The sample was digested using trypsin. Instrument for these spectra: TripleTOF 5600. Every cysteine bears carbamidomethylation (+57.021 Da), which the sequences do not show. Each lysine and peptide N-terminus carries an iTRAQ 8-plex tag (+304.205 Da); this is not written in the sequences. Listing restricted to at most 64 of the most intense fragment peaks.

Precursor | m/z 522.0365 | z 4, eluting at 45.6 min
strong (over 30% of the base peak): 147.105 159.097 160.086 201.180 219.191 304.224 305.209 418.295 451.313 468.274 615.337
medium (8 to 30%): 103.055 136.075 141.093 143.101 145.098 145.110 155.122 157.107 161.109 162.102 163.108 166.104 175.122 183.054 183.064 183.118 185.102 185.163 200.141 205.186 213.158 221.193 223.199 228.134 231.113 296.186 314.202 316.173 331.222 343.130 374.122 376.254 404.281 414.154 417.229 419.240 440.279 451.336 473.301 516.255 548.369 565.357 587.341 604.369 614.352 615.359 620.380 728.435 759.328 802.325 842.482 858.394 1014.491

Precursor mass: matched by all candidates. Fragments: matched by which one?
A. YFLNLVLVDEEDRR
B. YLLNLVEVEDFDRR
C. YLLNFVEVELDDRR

Option A.

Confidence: firm, 99%
Labelled peaks:
mz,ion
175.122,y1
331.222,y2
516.255,y8^2+
468.274,b1
615.337,b2
728.435,b3
842.482,b4
157.107,y1-H2O
802.325,y6-NH3
1014.491,y8-NH3
440.279,a1
587.341,a2
374.122,int(DEE)
136.075,imm(Y)